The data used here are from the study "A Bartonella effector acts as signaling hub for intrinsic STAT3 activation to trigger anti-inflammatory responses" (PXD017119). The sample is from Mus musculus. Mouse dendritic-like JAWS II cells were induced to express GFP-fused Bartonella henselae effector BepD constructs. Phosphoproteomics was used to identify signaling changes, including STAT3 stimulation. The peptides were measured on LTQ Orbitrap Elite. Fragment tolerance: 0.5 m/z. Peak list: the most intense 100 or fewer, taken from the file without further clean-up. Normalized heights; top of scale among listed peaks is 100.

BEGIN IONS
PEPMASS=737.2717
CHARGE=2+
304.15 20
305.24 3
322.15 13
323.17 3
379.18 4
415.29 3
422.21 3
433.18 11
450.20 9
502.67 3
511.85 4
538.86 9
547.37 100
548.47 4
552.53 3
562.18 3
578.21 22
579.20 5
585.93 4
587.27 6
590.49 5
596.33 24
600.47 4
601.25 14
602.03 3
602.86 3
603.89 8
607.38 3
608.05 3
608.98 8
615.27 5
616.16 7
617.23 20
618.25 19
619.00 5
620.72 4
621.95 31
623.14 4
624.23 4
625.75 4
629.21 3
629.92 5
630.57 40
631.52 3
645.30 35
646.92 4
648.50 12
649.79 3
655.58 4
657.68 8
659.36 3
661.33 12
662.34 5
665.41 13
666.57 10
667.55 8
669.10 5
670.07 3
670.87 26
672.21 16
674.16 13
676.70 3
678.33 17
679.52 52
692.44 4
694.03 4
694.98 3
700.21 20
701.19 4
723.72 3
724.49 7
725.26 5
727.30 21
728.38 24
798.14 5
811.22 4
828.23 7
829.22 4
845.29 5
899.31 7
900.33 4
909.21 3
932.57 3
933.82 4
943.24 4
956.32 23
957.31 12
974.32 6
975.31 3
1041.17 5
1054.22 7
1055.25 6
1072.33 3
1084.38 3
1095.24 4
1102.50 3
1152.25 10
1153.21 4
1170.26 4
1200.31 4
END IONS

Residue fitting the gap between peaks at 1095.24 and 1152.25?
The spacing comes out at 57.01. That corresponds to glycine (G), residue mass 57.02.

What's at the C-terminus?
Residue: arginine (R).

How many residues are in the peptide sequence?
12 residues in total.

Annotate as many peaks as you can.
304.15 (y2+ or b3-H2O+), 322.15 (b3+), 379.18 (b4+), 422.21 (a5+), 433.18 (y3+), 450.20 (b5+), 578.21 (b6+), 579.20 (b6+ 13C), 596.33 (y10-H3PO4++), 601.25 (b11-H3PO4++), 617.23 (y5-H3PO4+), 645.30 (y10++), 661.33 (b7-H3PO4+), 662.34 (b7-H3PO4+ 13C), 728.38 (precursor-H2O++), 798.14 (y6-H3PO4+), 828.23 (b8-H3PO4+), 829.22 (b8-H3PO4+ 13C), 909.21 (b8-NH3+), 943.24 (b9-H3PO4+), 1054.22 (y9-H3PO4+), 1072.33 (b10-H3PO4+), 1095.24 (y8+), 1152.25 (y9+), 1170.26 (b10+)

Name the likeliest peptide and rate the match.
ALHGAQT[Phospho]S[Phospho]DEER
Reliability: near certain, 99%

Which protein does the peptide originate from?
SRA stem-loop-interacting RNA-binding protein, mitochondrial (Slirp, Q9D8T7), residues 98 to 109.

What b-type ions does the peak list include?
b3, b4, b5, b6 and b10.

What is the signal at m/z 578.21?
The ion b6+ gives the peak at m/z 578.21; it corresponds to the first 6 residues (ALHGAQ), charge 1+.